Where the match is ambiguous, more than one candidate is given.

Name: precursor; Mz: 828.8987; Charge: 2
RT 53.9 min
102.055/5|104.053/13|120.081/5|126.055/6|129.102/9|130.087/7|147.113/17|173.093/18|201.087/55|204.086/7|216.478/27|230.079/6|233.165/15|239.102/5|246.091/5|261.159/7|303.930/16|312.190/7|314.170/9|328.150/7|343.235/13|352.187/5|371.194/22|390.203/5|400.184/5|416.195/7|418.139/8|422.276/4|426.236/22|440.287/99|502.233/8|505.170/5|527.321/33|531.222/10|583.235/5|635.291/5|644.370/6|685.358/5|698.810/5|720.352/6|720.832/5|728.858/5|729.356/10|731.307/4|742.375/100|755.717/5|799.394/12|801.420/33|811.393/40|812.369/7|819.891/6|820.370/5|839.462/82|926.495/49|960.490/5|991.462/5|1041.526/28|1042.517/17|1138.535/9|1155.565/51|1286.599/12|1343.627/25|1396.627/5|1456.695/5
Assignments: y1 = 147.113 | y3 = 343.235 | y4 = 440.287 | y5 = 527.321 | y8 = 839.462 | y9 = 926.495 | y10 = 1041.526 | y11 = 1155.565 | y12 = 1286.599 | y13 = 1343.627 | y14 = 1456.695 | y14 2+ = 728.858 | b2 = 201.087 | b3 = 314.170 | b4 = 371.194 | b5 = 502.233 | b7 = 731.307 | y1-H2O = 129.102 | y1-NH3 = 130.087 | y4-H2O = 422.276 | y11-NH3 = 1138.535 | y12-NH3 2+ = 635.291 | y14-NH3 2+ = 720.352 | a2 = 173.093 | precursor-H2O 2+ = 819.891 | internal ND = 230.079 | internal MN = 246.091 | internal SPSQ = 400.184 | internal LGMN = 416.195 | internal GMND = 418.139 | imm. E = 102.055 | imm. M = 104.053
Proposed peptide: AELGMNDSPSQSPPVK, high, 99%
Molecular formula: C69H113N19O26S
Theoretical neutral mass: 1655.7825 Da
Precursor mass error: +0.2 ppm
Explained intensity: 60%
Bond coverage: 11 of 15
Precursor neutral mass: 1655.783 Da

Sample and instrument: The sample comes from Mus musculus. Recorded for this sample: genotype: wild type; health: healthy. Enzyme: trypsin. Setup: Q Exactive HF-X, HCD.